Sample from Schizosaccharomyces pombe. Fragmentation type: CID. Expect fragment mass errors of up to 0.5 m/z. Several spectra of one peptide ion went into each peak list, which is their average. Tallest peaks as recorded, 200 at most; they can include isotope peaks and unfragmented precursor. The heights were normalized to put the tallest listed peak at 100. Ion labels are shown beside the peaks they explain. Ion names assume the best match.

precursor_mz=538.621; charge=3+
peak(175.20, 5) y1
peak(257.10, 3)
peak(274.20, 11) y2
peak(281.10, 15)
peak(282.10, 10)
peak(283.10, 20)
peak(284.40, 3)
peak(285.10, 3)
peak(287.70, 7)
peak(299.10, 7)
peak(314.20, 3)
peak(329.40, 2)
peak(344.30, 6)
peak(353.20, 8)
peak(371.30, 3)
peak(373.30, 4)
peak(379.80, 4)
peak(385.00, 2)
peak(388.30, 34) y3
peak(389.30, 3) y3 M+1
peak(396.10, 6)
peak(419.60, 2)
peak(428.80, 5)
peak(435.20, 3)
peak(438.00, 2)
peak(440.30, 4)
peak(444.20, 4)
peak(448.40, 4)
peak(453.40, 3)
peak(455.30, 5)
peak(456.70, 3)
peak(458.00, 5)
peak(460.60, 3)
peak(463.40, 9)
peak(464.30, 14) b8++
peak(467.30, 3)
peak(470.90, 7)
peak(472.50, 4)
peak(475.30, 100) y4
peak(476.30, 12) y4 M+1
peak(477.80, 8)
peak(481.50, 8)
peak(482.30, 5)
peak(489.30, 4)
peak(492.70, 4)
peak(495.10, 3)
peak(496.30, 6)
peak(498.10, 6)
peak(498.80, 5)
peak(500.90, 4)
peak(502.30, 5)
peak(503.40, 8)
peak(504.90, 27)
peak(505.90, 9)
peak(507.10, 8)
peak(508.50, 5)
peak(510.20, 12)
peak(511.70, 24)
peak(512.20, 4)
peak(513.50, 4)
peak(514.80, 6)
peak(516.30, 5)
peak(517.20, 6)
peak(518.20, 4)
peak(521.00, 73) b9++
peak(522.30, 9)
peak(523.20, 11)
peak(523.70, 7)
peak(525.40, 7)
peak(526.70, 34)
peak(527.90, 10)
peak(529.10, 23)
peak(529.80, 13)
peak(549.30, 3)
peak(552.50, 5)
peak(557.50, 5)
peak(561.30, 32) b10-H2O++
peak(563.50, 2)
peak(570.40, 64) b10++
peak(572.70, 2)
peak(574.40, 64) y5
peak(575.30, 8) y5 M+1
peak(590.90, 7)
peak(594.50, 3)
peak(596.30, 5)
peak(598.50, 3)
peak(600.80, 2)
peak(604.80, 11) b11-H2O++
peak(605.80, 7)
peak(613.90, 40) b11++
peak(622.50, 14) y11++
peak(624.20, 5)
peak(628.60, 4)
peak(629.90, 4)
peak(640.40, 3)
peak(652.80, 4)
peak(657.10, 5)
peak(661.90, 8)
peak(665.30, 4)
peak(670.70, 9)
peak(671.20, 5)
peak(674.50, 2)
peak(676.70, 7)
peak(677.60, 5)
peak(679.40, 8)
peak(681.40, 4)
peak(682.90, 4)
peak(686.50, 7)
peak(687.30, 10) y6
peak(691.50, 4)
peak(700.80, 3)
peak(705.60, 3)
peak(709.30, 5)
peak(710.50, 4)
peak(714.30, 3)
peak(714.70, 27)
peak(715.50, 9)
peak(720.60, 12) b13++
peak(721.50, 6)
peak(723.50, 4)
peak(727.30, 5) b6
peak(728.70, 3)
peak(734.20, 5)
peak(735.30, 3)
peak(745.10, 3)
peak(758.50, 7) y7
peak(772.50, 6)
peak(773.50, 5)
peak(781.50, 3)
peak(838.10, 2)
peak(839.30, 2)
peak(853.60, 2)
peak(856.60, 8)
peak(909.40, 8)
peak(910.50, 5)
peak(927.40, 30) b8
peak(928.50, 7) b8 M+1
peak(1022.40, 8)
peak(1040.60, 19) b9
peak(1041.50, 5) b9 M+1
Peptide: ELQENIEALVSNVR
Confidence: 0.99
Modified residues: none | Elemental formula: C68H116N20O25 | Theoretical neutral mass: 1612.8420 Da | Intensity explained: 44% | Bonds covered: 9 of 13 | Source protein: Large ribosomal subunit protein uL1m (mrpl1, Q9P6M9) | Position in protein: 208-221 | Order taken from the database: E1-Q3, E4-I6